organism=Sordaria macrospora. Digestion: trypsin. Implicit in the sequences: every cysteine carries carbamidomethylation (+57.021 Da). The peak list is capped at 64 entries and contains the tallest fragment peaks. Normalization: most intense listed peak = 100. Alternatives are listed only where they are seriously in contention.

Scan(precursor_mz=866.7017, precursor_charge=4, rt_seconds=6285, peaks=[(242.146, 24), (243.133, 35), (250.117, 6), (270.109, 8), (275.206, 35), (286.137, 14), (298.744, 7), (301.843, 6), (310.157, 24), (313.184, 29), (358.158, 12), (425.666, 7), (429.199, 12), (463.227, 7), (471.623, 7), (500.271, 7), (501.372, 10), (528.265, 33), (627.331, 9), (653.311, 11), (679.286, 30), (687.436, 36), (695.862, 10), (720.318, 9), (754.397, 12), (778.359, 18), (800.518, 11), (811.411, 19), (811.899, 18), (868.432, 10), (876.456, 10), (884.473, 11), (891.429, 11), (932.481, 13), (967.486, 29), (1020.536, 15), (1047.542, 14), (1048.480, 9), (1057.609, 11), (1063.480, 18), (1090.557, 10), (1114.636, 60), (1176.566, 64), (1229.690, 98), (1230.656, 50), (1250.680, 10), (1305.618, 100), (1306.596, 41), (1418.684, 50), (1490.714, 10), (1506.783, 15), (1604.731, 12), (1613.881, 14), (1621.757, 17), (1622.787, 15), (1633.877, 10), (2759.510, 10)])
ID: LEDAVVKEYEEILAQIDNYNGEQLGELIKK, probability 0.99
Precursor mass error: +0.2 ppm | Share of listed intensity explained: 49% | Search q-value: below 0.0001 | Taxon: Sordaria macrospora | Neutral mass: 3462.778 Da | Residues whose order the peaks leave open: L1-E2, K7-E8, L13-N20, E22-Q23, G25-E26
Labelled peaks: 275.206 is y2+ | 501.372 is y4+ | 687.436 is y6+ | 800.518 is y7+ | 1057.609 is y9+ | 1114.636 is y10+ | 243.133 is b2+ | 358.158 is b3+ | 429.199 is b4+ | 528.265 is b5+ | 627.331 is b6+ | 884.473 is b8+ | 1047.542 is b9+ | 1176.566 is b10+ | 1305.618 is b11+ | 653.311 is b11++ | 1418.684 is b12+ | 500.271 is a5+ | 242.146 is internal QI | 286.137 is internal DAV | 313.184 is internal LAQ